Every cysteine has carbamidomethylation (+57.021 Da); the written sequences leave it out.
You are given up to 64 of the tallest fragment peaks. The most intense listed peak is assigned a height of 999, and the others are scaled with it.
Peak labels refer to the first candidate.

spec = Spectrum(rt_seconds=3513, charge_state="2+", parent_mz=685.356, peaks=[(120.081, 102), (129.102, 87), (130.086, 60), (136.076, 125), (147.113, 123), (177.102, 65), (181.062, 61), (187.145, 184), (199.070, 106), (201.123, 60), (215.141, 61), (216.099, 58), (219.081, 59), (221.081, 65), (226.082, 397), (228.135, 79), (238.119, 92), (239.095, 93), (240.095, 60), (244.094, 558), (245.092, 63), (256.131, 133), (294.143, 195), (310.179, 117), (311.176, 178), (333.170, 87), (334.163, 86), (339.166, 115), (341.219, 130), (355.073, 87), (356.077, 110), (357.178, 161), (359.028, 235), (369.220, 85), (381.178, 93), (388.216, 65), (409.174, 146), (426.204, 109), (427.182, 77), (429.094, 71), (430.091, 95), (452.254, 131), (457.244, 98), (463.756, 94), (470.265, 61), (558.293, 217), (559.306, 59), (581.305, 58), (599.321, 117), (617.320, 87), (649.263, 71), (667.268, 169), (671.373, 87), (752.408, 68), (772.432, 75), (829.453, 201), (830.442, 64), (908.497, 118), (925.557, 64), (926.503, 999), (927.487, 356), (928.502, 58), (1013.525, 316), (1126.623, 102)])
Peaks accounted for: 147.113 y1; 310.179 y2; 457.244 y3; 558.293 y4; 671.373 y5; 772.432 y6; 829.453 y7; 926.503 y8; 463.756 y8++; 1013.525 y9; 1126.623 y10; 244.094 b2; 357.178 b3; 129.102 y1-H2O; 130.086 y1-NH3; 908.497 y8-H2O; 226.082 b2-H2O; 339.166 b3-H2O; 426.204 b4-H2O; 427.182 b4-NH3; 216.099 a2; 187.145 internal-TL-CO; 201.123 internal-LS; 215.141 internal-TL; 228.135 internal-NL; 238.119 internal-PGT-H2O; 256.131 internal-PGT; 470.265 internal-PGTLT; 120.081 immonium F; 136.076 immonium Y
Peptide: ENLSPGTLTFYK
Match confidence: 99%
Calculated mass: 1368.6925 Da
Intensity explained: 59%
Backbone bonds with an ion: 10 of 11
Residues whose order the peaks leave open: E1-N2

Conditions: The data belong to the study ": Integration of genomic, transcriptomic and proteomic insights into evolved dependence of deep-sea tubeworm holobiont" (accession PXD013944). Metaproteomic profiling of the symbiont-bearing trophosome of a methane-seep tubeworm, integrated with symbiont genome and holobiont transcriptome data, to study host-symbiont interdependence. Trophosome tissue from three individuals served as replicates; there are no experimental treatment groups. Experimental condition: organism: Paraescarpia echinospica with endosymbiont; material: trophosome; setting: deep-sea cold seep. The enzyme used for digestion was trypsin. The spectra were recorded on LTQ Orbitrap.